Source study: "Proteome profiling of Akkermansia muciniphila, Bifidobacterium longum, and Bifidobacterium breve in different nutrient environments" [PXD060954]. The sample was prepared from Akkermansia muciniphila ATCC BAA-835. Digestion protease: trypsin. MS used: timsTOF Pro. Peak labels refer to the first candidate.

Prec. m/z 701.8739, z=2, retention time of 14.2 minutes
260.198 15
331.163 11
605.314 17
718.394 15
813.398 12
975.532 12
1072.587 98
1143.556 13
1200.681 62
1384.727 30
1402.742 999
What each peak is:
- y2, 260.198
- b3, 331.163
- y5, 605.314
- y6, 718.394
- y9, 975.532
- y10, 1072.587
- b11, 1143.556
- y11, 1200.681
- precursor, 1402.742
Proposed peptide: SDKPGSIITEDLK
Conf.: 0.99
Competing matches: none
Chemical formula: C60H103N15O23
Monoisotopic mass: 1401.7351 Da
Backbone bonds with an ion: 6 of 12
From protein: ATP-grasp domain-containing protein (Amuc_0730, B2UQ32)
Organism: Akkermansia muciniphila
Neutral mass: 1401.733 Da
Residues whose order the peaks leave open: S1-D2, G5-I7, T9-D11, L12-K13